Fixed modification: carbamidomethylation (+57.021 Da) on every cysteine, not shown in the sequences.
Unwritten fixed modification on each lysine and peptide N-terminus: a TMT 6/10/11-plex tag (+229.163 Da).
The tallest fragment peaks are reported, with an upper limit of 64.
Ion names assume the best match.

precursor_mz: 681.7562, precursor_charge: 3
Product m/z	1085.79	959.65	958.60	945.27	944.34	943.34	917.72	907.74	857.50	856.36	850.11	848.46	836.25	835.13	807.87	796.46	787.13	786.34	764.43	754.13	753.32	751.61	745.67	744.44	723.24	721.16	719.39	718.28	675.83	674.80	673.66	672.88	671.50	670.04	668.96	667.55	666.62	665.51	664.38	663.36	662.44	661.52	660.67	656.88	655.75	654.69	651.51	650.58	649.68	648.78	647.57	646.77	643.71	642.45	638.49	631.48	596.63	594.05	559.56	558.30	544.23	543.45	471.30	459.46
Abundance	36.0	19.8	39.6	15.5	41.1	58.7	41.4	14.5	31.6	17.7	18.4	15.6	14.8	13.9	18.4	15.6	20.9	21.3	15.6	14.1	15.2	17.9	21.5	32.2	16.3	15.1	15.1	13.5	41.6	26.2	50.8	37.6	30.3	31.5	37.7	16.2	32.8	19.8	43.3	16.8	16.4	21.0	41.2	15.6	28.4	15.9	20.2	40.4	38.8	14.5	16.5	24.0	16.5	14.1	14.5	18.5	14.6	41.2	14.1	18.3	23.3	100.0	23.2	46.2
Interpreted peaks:
ion	m/z
y4+	917.72
y4++	459.46
y6+ +PA	1085.79
y6++	543.45
y7++ +T	594.05
y8++ +L	650.58
b3+ +AAV	471.30
b5+ +SW	744.44
b6+ +L	857.50
b7+ +T	958.60
b4+ or y11+++	558.30
p-H2O+++	675.83
b7+ iso1	959.65
Peptide: AAVSWLTPAPSKK
Certainty: 99%
Molecular formula: C87[13C]12H162N19[15N]3O23 | Monoisotopic mass: 2042.2497 Da | Intensity explained: 31% | Bonds covered: 5 of 12 | Species: Homo sapiens | Observed mass: 2042.247 Da | Order not shown by the fragments: A1-V3, S4-W5, P8-A9, P10-K13

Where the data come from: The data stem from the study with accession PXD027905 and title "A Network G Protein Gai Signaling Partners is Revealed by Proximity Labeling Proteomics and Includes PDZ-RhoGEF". organism=Homo sapiens. The study used BioID2 proximity labeling in intact cells to find proteins that selectively interact with the GTP-bound (active) form of Gαi1. Biotinylated proteins from cells expressing BioID2-tagged Gαi1 constructs, including a constitutively active mutant, were compared by TMT 10-plex quantitative proteomics. All conditions are multiplexed in one pooled, fractionated sample. Protease: trypsin. Precursors were fragmented using CID; instrument: Orbitrap Fusion. Fragment masses are of low resolution, good to about 0.5 m/z.